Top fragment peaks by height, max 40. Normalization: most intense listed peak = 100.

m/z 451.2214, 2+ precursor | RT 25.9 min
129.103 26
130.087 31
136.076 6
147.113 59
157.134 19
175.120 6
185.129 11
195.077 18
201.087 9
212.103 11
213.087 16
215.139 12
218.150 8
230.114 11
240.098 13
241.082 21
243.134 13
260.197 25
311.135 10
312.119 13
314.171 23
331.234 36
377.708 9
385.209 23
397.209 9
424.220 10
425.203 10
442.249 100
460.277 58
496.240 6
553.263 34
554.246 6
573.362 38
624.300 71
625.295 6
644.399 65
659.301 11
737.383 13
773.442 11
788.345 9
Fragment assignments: 147.113 y1 +K, 218.150 y2 +A, 496.240 y4 +YD, 659.301 y5 +Y, 788.345 y6 +E, 243.134 b2 +IE, 129.103 y1-H2O, 130.087 y1-NH3, 215.139 a2, 136.076 imm Y
Suggested sequence: IEYYDAK [secure]
Precursor mass error: +5.9 ppm
Explained intensity: 20%
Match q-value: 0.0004
Residues the ladder does not order: Y4-D5
Likely co-fragmented peptide: QEALEAIK/2 at m/z 451.25, with 260.197 y2, 331.234 y3, 460.277 y4, 573.362 y5, 644.399 y6, 773.442 y7

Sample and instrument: The sample derives from Moorella thermoacetica ATCC 39073. Digest: trypsin. The mass spectrometer used was Orbitrap Fusion Lumos, with HCD as the fragmentation method.